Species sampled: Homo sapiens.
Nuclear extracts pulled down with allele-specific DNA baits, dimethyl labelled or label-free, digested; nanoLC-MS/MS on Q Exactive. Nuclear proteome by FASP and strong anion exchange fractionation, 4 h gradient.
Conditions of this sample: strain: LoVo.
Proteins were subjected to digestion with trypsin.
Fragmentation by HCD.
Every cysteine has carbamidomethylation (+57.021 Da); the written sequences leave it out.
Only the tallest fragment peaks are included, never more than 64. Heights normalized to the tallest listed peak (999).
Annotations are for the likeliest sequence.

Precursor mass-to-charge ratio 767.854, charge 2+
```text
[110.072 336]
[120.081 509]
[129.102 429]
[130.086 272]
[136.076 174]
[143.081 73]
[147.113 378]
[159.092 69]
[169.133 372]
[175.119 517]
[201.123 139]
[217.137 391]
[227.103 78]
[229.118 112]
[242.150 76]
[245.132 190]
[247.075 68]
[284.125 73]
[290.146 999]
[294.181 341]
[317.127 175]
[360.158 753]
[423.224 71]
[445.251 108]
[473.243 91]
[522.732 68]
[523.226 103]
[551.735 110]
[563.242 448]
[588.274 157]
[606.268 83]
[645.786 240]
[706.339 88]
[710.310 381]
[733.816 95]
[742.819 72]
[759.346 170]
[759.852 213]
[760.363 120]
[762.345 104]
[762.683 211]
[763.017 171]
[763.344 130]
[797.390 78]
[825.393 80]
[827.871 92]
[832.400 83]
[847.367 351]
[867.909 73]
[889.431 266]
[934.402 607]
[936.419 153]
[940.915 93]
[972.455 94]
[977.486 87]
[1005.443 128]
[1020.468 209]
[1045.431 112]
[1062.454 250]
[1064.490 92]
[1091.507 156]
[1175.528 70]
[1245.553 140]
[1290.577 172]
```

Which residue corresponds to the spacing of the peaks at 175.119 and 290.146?
The interval measures 115.027 and matches aspartate (D), residue mass 115.027.

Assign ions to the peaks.
110.072 → imm H
120.081 → imm F
175.119 → y1
201.123 → internal DL-CO
217.137 → a2
229.118 → internal DL
242.150 → internal LQ
245.132 → b2
247.075 → internal MD
290.146 → y2
360.158 → b3
445.251 → a4
473.243 → b4
522.732 → y9-H2O^2
523.226 → y9-NH3^2
563.242 → y5
588.274 → y10^2
645.786 → y11^2
710.310 → y6
759.346 → precursor-NH3^2
759.852 → precursor-NH3^2 M+1
825.393 → b7
847.367 → y7
934.402 → y8
972.455 → b8
1045.431 → y9-NH3
1062.454 → y9
1245.553 → b11
1290.577 → y11

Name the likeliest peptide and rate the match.
1. LMDLQSHFGTDDR [almost certain]